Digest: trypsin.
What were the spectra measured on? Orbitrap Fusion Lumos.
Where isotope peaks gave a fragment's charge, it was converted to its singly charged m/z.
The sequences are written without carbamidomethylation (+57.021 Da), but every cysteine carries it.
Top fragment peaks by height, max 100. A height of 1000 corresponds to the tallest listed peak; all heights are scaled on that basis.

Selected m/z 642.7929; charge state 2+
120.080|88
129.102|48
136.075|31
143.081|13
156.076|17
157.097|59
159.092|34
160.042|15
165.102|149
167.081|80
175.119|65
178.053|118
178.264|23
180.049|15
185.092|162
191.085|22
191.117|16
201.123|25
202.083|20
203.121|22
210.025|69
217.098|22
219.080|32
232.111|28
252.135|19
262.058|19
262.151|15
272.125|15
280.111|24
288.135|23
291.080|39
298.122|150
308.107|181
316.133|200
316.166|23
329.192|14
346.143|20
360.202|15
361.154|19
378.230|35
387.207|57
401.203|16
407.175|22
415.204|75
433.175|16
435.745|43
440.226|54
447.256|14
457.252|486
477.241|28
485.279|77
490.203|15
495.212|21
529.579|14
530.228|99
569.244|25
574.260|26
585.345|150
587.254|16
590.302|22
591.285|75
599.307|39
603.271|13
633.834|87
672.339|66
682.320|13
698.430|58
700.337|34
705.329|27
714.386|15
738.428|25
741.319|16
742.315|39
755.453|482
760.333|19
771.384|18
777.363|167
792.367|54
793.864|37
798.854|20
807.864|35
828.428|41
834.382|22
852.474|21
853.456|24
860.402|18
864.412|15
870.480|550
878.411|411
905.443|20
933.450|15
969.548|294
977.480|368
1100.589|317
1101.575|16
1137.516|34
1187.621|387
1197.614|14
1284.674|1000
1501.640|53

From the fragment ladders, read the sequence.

The neutral mass is 1283.571 Da for the 2+ precursor at m/z 642.7929.

From a start of water plus a proton (19.018), the y ions read from the C-terminal end:
y1 175.119: +156.101 = R
y2 262.151: +87.032 = S
y4 477.241: +215.090 = possibly N + T, or Q + S
y5 591.285: +114.044 = N
y6 777.363: +186.078 = W
y7 878.411: +101.048 = T
y8 977.480: +99.069 = V
y9 1137.516: +160.036 = C(+57.02)
Step from the last y ion to MH+: 147.06 = F

The b-ion series, read from the N-terminus, with a start of 1.007 (one proton):
b2 308.107: +307.100 = possibly C(+57.02) + F
b3 407.175: +99.068 = V

Partial sequence: FCVTWN(215.090 Da)SR.

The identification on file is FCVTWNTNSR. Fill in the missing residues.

- TN: calculated 215.091, observed 215.090
Its calculated mass is 1283.572 Da, and the precursor gives 1283.571.

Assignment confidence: 99%
Interpreted peaks: 120.080 = imm F, 159.092 = imm W, 175.119 = y1, 262.151 = y2, 280.111 = a2, 308.107 = b2, 407.175 = b3, 477.241 = y4, 574.260 = y5-NH3, 591.285 = y5, 760.333 = y6-NH3, 777.363 = y6, 860.402 = y7-H2O, 878.411 = y7, 977.480 = y8, 1137.516 = y9